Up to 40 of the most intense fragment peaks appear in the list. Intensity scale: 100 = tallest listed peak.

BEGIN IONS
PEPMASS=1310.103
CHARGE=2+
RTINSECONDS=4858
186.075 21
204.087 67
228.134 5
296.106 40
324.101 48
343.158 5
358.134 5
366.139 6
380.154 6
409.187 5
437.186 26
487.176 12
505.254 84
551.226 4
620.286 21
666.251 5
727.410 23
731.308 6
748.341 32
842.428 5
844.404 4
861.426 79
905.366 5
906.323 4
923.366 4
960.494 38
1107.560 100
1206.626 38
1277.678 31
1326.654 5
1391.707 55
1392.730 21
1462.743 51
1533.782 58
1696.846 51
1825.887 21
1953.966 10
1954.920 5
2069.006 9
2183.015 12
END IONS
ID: C(cam)YINDQEYAANAVFVLQDGC(cam)LR - almost certain, 99%
Monoisotopic mass: 2618.1894 Da | Share of listed intensity explained: 83% | Bonds covered: 17 of 21 | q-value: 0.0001 | Species: Dreissena polymorpha | Observed mass: 2618.191 Da
Peak assignments: 228.134 -> int IN; 296.106 -> a2; 324.101 -> b2; 343.158 -> int IND; 358.134 -> int NDQ; 409.187 -> a3; 437.186 -> b3; 487.176 -> int NDQE; 505.254 -> y4; 551.226 -> b4; 620.286 -> y5; 666.251 -> b5; 731.308 -> y6-NH3; 748.341 -> y6; 844.404 -> y7-NH3; 861.426 -> y7; 906.323 -> b7-NH3; 923.366 -> b7; 960.494 -> y8; 1107.560 -> y9; 1206.626 -> y10; 1277.678 -> y11; 1391.707 -> y12; 1462.743 -> y13; 1533.782 -> y14; 1696.846 -> y15; 1825.887 -> y16; 1953.966 -> y17; 2183.015 -> y19

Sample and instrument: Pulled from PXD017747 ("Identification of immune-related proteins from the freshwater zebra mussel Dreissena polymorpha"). Sample source (organism): Dreissena polymorpha. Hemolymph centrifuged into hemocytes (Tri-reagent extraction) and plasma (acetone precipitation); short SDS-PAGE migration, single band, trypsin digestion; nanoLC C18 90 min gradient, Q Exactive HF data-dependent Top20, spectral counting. Cleavage enzyme: trypsin. The instrument was Q Exactive HF.